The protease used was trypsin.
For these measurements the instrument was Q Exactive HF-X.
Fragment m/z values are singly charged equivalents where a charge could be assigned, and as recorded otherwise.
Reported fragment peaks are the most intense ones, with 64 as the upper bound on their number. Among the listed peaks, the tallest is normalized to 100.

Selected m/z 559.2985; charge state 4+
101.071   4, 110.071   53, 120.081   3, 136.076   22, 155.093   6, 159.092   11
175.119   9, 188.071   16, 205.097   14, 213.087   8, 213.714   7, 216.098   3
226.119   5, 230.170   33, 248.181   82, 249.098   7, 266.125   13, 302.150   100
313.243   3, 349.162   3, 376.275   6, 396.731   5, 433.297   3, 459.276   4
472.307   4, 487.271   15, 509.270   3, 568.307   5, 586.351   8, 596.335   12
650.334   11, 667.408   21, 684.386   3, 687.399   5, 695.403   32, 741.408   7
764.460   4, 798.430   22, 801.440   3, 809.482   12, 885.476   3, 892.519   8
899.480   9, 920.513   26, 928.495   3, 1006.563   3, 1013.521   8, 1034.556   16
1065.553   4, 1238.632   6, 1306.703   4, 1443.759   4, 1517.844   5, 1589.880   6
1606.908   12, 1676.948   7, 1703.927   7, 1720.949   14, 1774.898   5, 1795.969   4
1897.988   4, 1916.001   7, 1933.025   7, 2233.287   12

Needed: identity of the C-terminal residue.
W (tryptophan).

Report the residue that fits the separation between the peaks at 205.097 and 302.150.
For a gap of 97.053, the match is proline (P), with residue mass 97.053.

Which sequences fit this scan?
[+229.1629]-HQTVPQNTGGK[+229.1629]NPDPW (prob. 0.99)

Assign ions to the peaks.
- y2, 302.150
- imm H, 110.071
- tag ion, 230.170
- b4, 695.403
- b6, 920.513
- a4, 667.408
- b7, 1034.556
- y1, 205.097
- b12, 1720.949
- b3, 596.335
- b11, 1606.908
- imm W, 159.092
- PD internal, 213.087
- a6, 892.519
- GGK[+229.1629]N internal, 586.351
- b14-NH3, 1916.001
- b14, 1933.025
- b12-NH3, 1703.927
- b11-NH3, 1589.880
- b5^2, 396.731
- PQ internal, 226.119
- b8^2, 568.307
- K[+229.1629]N internal, 472.307
- imm Q, 101.071
- a7, 1006.563
- K[+229.1629]NPD internal, 684.386
- NT internal, 216.098
- b7-NH3^2, 509.270

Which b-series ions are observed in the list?
b3, b4, b5, b6, b7, b8, b11, b12 and b14.